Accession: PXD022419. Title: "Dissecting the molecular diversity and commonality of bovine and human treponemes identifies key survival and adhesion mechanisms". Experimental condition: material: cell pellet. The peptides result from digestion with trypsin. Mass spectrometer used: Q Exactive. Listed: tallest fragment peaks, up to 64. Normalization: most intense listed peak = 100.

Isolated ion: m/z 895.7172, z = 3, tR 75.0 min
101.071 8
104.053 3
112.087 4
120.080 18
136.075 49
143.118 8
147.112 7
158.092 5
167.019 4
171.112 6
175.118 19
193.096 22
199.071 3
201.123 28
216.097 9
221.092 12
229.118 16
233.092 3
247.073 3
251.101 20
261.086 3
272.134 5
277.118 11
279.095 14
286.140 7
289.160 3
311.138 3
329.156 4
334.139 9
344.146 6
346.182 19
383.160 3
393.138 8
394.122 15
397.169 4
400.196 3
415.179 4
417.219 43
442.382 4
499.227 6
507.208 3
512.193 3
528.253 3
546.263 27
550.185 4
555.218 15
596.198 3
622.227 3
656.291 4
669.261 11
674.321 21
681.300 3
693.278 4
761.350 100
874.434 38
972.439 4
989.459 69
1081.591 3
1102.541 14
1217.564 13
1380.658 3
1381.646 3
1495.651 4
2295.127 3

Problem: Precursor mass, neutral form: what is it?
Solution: 2684.130 Da; that is (m/z − 1.00728) times 3.

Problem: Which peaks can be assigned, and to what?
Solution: y7 (761.350), y9 (989.459), immonium Y (136.075), y4 (417.219), y8 (874.434), IS internal (201.123), y5 (546.263), a2 (193.096), y6 (674.321), YD-CO internal (251.101), y3 (346.182), y1 (175.118), immonium F (120.080), ID internal (229.118), DYD internal (394.122), YD internal (279.095), y10 (1102.541), y11 (1217.564), b2 (221.092), FE internal (277.118), SQ internal (216.097), FEG internal (334.139), immonium Q (101.071), NYD internal (393.138), GI-CO internal (143.118), GID internal (286.140), GI internal (171.112), DID internal (344.146), y2-NH3 (272.134), y1-NH3 (158.092), y3-NH3 (329.156), EGID internal (415.179), y9-NH3 (972.439), y13 (1495.651), immonium R-NH3 (112.087), IDYD internal (507.208), immonium M (104.053), y4-NH3 (400.196), DM internal (247.073), b5-NH3 (596.198), y2 (289.160), y5-H2O (528.253)

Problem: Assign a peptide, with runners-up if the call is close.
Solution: GYNYDMFEGIDYDIDISQEAGNR
Confidence: 99%

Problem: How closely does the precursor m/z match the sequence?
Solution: m/z calculated: 895.7185. Resulting error: -1.5 ppm.

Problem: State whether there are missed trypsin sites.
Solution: No, none.

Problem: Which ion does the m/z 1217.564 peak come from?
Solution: m/z 1217.564 = y11; the last 11 residues (DIDISQEAGNR), charge 1+.